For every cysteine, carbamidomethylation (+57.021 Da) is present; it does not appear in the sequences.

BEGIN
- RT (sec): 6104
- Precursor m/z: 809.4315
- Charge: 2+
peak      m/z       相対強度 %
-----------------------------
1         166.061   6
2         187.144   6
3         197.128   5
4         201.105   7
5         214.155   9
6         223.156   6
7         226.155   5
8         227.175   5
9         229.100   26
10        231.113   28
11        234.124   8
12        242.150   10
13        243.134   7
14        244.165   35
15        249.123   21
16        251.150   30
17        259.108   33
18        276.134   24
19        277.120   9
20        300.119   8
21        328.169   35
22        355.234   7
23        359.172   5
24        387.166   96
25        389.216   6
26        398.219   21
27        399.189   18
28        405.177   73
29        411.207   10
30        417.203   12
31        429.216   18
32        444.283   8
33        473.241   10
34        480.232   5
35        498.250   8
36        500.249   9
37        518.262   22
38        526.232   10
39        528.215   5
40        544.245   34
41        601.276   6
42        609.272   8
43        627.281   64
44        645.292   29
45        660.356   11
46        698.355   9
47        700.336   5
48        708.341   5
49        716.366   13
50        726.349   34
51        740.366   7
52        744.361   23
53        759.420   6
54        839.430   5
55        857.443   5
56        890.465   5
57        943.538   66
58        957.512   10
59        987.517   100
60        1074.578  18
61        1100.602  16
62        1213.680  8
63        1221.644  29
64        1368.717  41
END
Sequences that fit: {"EFQLLPMVTDTVPK": "secure, 99%"}
PTMs: none; Formula: C74H120N16O22S; Monoisotopic mass: 1616.8484 Da; Precursor mass error: +0.0 ppm; Matched intensity: 48%; Backbone bonds with an ion: 9 of 13; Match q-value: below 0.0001; Precursor neutral mass: 1616.848 Da; Order taken from the database: E1-F2, T9-D10, T11-V12, P13-K14
Assignments: {"226.155": "y2-H2O", "244.165": "y2", "249.123": "a2", "259.108": "b2-H2O", "277.120": "b2", "328.169": "int(PMV)", "355.234": "int(QLL)", "387.166": "b3-H2O", "389.216": "int(FQL)", "405.177": "b3", "429.216": "int(PMVT)", "444.283": "y4", "500.249": "b4-H2O", "518.262": "b4", "544.245": "int(PMVTD)", "645.292": "int(PMVTDT)", "660.356": "y6", "759.420": "y7", "890.465": "y8", "987.517": "y9", "1100.602": "y10", "1213.680": "y11"}

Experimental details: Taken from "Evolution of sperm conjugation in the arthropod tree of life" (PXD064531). Sample conditions: organism: Cuerna striata; material: spermatostyles (pooled from several males); extract: SDS-PAGE gel slice, in-gel tryptic digest; fraction: gel slice 3. Digestion of the proteins employed trypsin. What were the spectra measured on? Orbitrap Fusion Lumos.